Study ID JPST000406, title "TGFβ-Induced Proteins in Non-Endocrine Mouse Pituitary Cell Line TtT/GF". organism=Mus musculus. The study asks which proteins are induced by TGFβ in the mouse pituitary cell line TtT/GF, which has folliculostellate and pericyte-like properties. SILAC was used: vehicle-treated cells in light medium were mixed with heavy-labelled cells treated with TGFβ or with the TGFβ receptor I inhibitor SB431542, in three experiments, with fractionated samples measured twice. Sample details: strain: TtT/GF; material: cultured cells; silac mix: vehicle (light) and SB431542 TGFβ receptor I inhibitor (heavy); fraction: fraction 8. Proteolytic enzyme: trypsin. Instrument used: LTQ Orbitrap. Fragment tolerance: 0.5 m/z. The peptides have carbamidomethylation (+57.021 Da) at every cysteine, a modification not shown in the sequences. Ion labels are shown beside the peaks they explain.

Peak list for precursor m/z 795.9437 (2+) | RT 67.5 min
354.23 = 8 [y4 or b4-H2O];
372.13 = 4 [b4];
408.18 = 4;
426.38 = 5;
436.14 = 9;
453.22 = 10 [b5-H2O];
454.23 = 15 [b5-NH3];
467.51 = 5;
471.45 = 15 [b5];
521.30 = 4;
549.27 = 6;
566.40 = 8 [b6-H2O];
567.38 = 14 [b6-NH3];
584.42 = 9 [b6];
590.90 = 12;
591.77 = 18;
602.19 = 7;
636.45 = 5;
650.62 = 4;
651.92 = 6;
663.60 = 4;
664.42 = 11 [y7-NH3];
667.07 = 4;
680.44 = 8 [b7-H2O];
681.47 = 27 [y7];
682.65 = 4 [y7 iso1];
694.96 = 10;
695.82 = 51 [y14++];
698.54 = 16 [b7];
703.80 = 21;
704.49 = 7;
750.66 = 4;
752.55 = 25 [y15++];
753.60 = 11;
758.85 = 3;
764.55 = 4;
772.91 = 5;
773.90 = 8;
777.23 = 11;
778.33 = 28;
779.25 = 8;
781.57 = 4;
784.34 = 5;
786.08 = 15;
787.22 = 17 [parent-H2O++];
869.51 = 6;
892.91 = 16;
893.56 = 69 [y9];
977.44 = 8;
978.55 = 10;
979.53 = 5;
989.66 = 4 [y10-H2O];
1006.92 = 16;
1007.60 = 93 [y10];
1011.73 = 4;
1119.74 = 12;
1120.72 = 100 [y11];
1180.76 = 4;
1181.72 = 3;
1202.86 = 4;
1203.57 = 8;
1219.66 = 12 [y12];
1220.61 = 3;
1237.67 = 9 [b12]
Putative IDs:
1. SLGNVINPDTIISGGK[Label:13C(6)], 0.99
Modified residues: a heavy SILAC label on K16; Calculated monoisotopic mass: 1589.8720 Da; Cleavages seen: 8 of 15; From protein: Isoleucine--tRNA ligase, mitochondrial (Iars2, Q8BIJ6); Protein positions: 668-683